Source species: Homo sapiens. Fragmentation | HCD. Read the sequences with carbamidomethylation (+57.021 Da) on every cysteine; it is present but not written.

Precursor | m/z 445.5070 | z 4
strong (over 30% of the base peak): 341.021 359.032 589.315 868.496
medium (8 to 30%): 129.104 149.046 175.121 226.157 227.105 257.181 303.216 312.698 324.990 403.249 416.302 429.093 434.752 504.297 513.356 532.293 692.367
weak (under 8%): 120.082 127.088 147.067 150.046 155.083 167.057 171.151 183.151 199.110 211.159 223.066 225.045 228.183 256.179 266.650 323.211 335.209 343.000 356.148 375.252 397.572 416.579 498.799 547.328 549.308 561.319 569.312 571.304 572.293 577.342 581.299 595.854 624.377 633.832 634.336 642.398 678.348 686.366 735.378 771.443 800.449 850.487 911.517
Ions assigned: {"immonium F": 120.082, "int(GP-CO)": 127.088, "int(GP)": 155.083, "y1": 175.121, "int(PE-CO)": 199.110, "int(PK)": 226.157, "int(PE)": 227.105, "a2": 228.183, "b2": 256.179, "y4 2+": 257.181, "b4 2+": 266.650, "y2": 303.216, "y5-H2O 2+": 312.698, "int(PPK)": 323.211, "int(PEE)": 356.148, "a3": 375.252, "y10 3+": 397.572, "b3": 403.249, "y3": 416.302, "y11 3+": 416.579, "y7 2+": 434.752, "y8 2+": 498.799, "a4": 504.297, "y4": 513.356, "b4": 532.293, "y9 2+": 547.328, "int(PPKPE)": 549.308, "a5": 561.319, "b10 2+": 569.312, "b5-H2O": 571.304, "b5-NH3": 572.293, "int(PKPEE)": 581.299, "b5": 589.315, "y10 2+": 595.854, "b11 2+": 633.832, "b11 2+ 13C": 634.336, "y5": 642.398, "int(PPKPEE)": 678.348, "b6": 686.366, "y6": 771.443, "y7-H2O": 850.487, "y7": 868.496, "b8": 911.517}
Match: RVFEGPPKPEEPLKR 99%
Formula: C81H131N23O22 | Monoisotopic mass: 1777.9839 Da | Backbone bonds with an ion: 13 of 14